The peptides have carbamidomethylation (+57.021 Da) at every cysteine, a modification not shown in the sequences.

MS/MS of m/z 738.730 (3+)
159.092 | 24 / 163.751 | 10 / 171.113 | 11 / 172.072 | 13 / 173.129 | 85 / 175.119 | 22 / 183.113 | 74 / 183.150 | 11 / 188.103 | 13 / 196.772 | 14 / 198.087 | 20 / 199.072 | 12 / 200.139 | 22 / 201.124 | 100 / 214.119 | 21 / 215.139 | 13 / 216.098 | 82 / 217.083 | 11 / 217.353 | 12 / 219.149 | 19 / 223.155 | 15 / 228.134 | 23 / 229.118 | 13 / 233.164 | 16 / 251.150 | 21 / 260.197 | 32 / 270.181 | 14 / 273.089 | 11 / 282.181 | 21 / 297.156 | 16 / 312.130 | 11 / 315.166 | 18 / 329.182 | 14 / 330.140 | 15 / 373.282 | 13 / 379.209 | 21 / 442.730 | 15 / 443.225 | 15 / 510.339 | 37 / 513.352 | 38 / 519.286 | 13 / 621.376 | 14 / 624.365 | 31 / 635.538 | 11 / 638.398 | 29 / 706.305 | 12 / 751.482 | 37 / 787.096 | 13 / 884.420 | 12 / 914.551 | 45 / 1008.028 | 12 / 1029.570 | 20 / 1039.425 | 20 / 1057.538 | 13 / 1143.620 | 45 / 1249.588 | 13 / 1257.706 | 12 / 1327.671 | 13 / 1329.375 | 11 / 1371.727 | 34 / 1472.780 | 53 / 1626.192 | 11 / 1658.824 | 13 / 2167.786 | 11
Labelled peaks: y(2) +LK = 260.197 | y(3) +I = 373.282 | y(4) +H = 510.339 | y(5) +Q = 638.398 | y(6) +L = 751.482 | y(7) +Y = 914.551 | y(8) +D = 1029.570 | y(9) +N = 1143.620 | y(11) +DL = 1371.727 | y(12) +T = 1472.780 | b(2) +VT = 201.124 | y(5)-NH3 = 621.376 | b(2)-H2O = 183.113 | b(3)-H2O = 282.181 | a(2) = 173.129 | NT-CO internal = 188.103 | NT-H2O internal = 198.087 | TD-H2O internal = 199.072 | NI-CO internal = 200.139 | VN internal = 214.119 | IT internal = 215.139 | NT internal = 216.098 | TD internal = 217.083 | HI-CO internal = 223.155 | NI internal = 228.134 | DL internal = 229.118 | HI internal = 251.150 | TVN-H2O internal = 297.156 | NTN-H2O internal = 312.130 | TVN internal = 315.166 | TNI internal = 329.182 | NTN internal = 330.140 | LQH internal = 379.209 | NTNI internal = 443.225
Best hit: VTVNTNITDLNDYLQHILK 0.99
Modifications: none
Calculated mass: 2213.1692 Da
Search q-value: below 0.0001
Taxon: Dicentrarchus labrax
Measured neutral mass: 2213.168 Da
Residues the ladder does not order: V1-T2, V3-I7, D9-L10, L18-K19

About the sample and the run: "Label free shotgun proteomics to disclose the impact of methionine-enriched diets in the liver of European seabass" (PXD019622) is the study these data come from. Biological source: Dicentrarchus labrax. Recorded for this sample: material: liver; time: 85 days of feeding. Proteolysis: trypsin. Data were collected on Q Exactive.